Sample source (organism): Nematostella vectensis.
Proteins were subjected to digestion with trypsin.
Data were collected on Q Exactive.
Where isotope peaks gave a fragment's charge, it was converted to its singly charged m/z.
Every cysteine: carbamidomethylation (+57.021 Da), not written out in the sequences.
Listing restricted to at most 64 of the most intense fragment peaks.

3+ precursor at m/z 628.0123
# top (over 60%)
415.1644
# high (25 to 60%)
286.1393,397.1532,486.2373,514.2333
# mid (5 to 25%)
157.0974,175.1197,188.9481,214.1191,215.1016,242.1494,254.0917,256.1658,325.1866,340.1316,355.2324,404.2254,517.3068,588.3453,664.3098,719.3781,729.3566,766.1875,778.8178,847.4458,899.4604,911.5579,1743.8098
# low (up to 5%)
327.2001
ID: VDAAPGGILGALQMALTQR
Estimated probability: 90%
Close rivals: none in contention
Modified residues: none; Monoisotopic mass: 1881.0142 Da; Explained intensity: 26%; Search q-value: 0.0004; Neutral mass: 1881.015 Da
Fragment ions: [(286.14, "b3"), (847.45, "y7"), (588.35, "y5"), (355.23, "internal ILGA"), (404.23, "y3"), (175.12, "y1"), (215.10, "b2"), (719.38, "y6"), (517.31, "y4"), (325.19, "internal PGGI"), (242.15, "internal LGA")]